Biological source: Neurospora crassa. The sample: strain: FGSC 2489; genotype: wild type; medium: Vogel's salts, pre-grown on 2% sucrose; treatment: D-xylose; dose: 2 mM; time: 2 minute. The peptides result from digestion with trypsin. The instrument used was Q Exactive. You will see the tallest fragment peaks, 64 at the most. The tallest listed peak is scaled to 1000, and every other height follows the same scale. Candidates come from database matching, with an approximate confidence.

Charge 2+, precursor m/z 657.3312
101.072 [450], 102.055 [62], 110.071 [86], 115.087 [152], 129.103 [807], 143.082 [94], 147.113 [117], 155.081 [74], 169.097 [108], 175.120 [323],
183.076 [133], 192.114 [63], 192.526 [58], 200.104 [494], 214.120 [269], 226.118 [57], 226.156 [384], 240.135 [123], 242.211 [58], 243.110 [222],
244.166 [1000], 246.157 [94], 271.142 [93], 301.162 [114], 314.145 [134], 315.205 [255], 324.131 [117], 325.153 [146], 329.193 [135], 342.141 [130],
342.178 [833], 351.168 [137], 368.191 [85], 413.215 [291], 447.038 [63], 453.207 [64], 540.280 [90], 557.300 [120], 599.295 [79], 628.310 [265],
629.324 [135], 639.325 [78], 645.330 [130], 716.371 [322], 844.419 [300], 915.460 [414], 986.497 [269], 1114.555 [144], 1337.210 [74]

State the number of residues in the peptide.
13 residues in total.

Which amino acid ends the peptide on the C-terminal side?
Arginine, symbol R.

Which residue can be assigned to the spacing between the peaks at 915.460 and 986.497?
The interval measures 71.037 and matches alanine (A), residue mass 71.037.

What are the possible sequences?
AQQAAQAAAQEAR
Chance of being right: 0.99

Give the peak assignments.
imm Q (101.072), imm E (102.055), y1 (175.120), b2-NH3 (183.076), b2 (200.104), int AAA (214.120), y2 (246.157), int QAA (271.142), int AAQA (342.178), b5-NH3 (453.207), y6-NH3 (628.310), y6 (645.330), y7 (716.371), y8 (844.419), y9 (915.460), y10 (986.497), y11 (1114.555)

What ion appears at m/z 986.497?
Peak m/z 986.497 -> y10: the last 10 residues (AAQAAAQEAR), charge 1+.

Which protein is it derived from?
DDT domain-containing protein (crf4-2, Q7RXP4), residues 292 to 304.

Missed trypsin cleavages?
Missed sites: 0.